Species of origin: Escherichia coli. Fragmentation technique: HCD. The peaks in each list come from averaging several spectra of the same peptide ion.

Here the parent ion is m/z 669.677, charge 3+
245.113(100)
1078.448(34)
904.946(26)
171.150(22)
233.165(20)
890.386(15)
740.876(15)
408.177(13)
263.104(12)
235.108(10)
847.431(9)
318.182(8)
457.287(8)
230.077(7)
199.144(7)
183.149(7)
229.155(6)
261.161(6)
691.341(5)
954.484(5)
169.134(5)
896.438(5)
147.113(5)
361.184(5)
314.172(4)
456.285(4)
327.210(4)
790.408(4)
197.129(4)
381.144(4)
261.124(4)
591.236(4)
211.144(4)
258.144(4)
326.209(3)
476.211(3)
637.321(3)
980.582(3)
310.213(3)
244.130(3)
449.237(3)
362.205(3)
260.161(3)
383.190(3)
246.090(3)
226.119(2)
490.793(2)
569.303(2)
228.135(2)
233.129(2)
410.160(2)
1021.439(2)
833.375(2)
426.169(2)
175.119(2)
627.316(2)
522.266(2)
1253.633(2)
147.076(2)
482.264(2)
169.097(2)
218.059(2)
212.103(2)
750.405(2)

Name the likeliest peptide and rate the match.
VVDNVVQTMRDISTSSQK
Reliability: 99%

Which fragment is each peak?
147.11 → y(1)
171.15 → a(2)
199.14 → b(2)
258.14 → y(2)-NH3
314.17 → b(3)
327.21 → internal-VVQ
362.21 → y(3)
449.24 → y(4)
627.32 → y(11)(2+)
637.32 → y(6)
691.34 → y(12)(2+)
740.88 → y(13)(2+)
750.41 → y(7)
790.41 → y(14)(2+)
847.43 → y(15)(2+)
896.44 → y(16)-NH3(2+)
904.95 → y(16)(2+)
954.48 → y(17)(2+)
1253.63 → y(11)

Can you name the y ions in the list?
y1, y3, y4, y6, y7, y11, y12, y13, y14, y15, y16 and y17.

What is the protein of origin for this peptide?
Methyl-accepting chemotaxis protein I (tsr, P02942), residues 343 to 360.

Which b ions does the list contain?
b2 and b3.